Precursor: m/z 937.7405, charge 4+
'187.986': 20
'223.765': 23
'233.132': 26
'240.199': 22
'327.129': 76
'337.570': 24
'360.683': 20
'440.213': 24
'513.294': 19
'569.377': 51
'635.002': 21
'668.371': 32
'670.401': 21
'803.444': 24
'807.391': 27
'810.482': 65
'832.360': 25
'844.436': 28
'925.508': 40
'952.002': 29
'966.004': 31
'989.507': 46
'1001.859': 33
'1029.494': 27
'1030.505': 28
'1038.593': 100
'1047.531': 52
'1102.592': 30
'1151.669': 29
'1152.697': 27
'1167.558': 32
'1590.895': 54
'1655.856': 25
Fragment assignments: 327.129 (int(PND)), 440.213 (int(PNDI)), 569.377 (y5), 668.371 (b6), 803.444 (y7), 807.391 (b22³⁺), 810.482 (y8-CH4SO), 925.508 (y9-CH4SO), 989.507 (y9), 1029.494 (b9), 1030.505 (b9 iso1), 1038.593 (y10-CH4SO), 1047.531 (b19²⁺), 1102.592 (y10), 1151.669 (y11-CH4SO), 1167.558 (b11-CH4SO)
Likeliest peptide: TRPELAM[+15.9949]VDSDKGITNLHVPNDIIIDASM[+15.9949]PVVVR
Match confidence: low, 60%

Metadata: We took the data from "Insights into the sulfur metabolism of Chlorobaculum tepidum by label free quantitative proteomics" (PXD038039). Sample: Chlorobaculum tepidum TLS. Conditions of this sample: material: whole cell lysate; time: 40 hours post incubation. The proteins had been digested by trypsin. The spectra were recorded with HCD fragmentation.